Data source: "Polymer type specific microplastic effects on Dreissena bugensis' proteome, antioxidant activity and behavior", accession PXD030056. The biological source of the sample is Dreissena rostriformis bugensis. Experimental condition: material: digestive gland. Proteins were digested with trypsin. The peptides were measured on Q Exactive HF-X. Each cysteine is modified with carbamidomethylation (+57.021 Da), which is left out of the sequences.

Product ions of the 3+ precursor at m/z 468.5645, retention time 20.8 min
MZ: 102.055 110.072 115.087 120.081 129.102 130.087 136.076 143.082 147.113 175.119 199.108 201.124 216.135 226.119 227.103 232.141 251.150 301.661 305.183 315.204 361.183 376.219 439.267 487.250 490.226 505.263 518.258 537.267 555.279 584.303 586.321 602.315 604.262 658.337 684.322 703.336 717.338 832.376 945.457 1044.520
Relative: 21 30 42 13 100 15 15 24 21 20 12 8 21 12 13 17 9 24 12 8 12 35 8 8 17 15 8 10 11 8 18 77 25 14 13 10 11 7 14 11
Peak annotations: 102.055 = imm. E, 175.119 = y1, 232.141 = y2, 361.183 = y3, 490.226 = y4, 555.279 = b5-NH3, 604.262 = y5, 684.322 = b6-NH3, 703.336 = y6, 832.376 = y7, 945.457 = y8
Leading candidate: QSDKLEVNEEGR, probability 0.99
Formula: C56H94N18O24
Calculated mass: 1402.6688 Da
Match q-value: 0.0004
Order taken from the database: Q1-K4